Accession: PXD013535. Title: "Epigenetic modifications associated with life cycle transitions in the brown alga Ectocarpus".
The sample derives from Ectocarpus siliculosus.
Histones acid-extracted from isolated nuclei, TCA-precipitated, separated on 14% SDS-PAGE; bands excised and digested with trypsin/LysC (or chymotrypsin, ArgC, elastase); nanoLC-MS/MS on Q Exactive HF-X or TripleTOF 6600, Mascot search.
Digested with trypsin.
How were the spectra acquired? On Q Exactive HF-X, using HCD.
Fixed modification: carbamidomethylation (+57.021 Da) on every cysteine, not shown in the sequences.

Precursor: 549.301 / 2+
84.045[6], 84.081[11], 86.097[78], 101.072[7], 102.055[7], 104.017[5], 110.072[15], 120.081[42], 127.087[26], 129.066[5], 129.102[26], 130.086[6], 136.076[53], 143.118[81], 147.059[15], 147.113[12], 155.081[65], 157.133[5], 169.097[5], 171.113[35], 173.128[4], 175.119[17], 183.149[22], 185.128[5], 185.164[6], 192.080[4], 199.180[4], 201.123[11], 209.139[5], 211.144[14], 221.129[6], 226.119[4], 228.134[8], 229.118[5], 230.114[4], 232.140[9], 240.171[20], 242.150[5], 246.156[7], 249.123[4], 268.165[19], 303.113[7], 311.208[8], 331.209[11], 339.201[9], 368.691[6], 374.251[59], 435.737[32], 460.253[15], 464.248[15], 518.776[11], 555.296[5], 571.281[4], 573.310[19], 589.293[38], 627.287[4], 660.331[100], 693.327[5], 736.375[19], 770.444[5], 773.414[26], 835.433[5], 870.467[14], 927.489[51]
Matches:
* AVGPIAEEVGR - 0.99
Calculated monoisotopic mass: 1096.5877 Da; Cleavages seen: 9 of 10; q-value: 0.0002; Protein: ABC1 atypical kinase-like domain-containing protein (Esi_0018_0015, D7FNF4); Protein's organism: Ectocarpus siliculosus; Observed mass: 1096.587 Da; Order not shown by the fragments: A1-V2
Peak assignments: y6 = 660.331, a2 = 143.118, immonium L/I = 86.097, int(GP) = 155.081, y9 = 927.489, y5 = 589.293, b2 = 171.113, y8 2+ = 435.737, y7 = 773.414, int(GP-CO) = 127.087, int(PI-CO) = 183.149, int(GPI) = 268.165, y1 = 175.119, y4 = 460.253, y9 2+ = 464.248, y8 = 870.467, int(PI) = 211.144, int(EV-CO) = 201.123, y3 = 331.209, int(GPIA) = 339.201, y2 = 232.140, b3 = 228.134, immonium E = 102.055, immonium E-H2O = 84.045, int(EV) = 229.118, int(IA-CO) = 157.133, int(IA) = 185.128, y5-H2O = 571.281